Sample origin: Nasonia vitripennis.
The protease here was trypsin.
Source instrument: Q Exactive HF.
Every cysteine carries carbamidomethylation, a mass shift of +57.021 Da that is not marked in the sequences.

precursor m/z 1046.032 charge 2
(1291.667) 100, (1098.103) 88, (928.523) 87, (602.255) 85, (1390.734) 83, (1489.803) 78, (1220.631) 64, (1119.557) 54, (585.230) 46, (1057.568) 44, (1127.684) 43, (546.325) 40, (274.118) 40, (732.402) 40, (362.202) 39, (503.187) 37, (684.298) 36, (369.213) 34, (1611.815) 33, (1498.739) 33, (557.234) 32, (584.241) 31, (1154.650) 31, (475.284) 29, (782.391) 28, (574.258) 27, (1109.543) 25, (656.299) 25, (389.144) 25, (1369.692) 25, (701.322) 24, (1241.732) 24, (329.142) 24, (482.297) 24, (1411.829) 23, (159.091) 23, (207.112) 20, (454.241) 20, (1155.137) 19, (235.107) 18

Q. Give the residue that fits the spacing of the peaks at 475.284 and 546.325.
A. The gap comes to 71.041. The residue that fits is alanine (A), residue mass 71.037.

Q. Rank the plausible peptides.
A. SWDNVVVAYEPVWAIGTGK
Confidence in the match: almost certain

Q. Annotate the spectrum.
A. 362.202 is y4 | 475.284 is y5 +I | 546.325 is y6 +A | 732.402 is y7 +W | 928.523 is y9 +PV | 1057.568 is y10 +E | 1220.631 is y11 +Y | 1291.667 is y12 +A | 1390.734 is y13 +V | 1489.803 is y14 +V | 274.118 is b2 +SW | 389.144 is b3 +D | 503.187 is b4 +N | 602.255 is b5 +V | 701.322 is b6 +V | 584.241 is b5-H2O | 585.230 is b5-NH3 | 684.298 is b6-NH3 | 574.258 is a5 | 207.112 is int(AY-CO) | 235.107 is int(AY) | 329.142 is int(DNV) | 454.241 is int(PVWA) | 159.091 is imm(W)